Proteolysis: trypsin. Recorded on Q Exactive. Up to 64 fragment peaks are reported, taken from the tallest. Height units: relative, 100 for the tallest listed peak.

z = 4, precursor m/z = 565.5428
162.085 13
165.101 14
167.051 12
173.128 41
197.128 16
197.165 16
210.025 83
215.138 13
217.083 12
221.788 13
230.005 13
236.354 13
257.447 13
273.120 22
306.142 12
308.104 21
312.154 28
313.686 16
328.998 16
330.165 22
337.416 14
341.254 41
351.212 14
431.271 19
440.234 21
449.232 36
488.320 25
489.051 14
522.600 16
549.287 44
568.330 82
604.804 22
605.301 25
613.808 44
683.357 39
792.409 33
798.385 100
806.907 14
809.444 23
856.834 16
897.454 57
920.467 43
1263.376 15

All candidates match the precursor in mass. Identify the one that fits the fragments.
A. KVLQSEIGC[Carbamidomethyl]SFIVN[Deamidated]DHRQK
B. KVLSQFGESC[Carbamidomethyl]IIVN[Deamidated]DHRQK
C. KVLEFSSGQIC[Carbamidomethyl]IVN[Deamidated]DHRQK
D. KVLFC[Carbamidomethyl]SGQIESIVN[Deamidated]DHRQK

It's D: KVLFC[Carbamidomethyl]SGQIESIVN[Deamidated]DHRQK.

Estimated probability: 0.99
Ions assigned: 798.385 is y6; 568.330 is y4; 897.454 is y7; 613.808 is y10(2+); 549.287 is y9(2+); 920.467 is b8; 341.254 is b3; 683.357 is y5; 449.232 is y7(2+); 792.409 is b7; 312.154 is internal IES-H2O; 605.301 is y10-NH3(2+); 488.320 is b4; 604.804 is y10-H2O(2+); 273.120 is internal SGQ; 330.165 is internal IES; 308.104 is internal FC[Carbamidomethyl]; 431.271 is y3; 217.083 is internal ES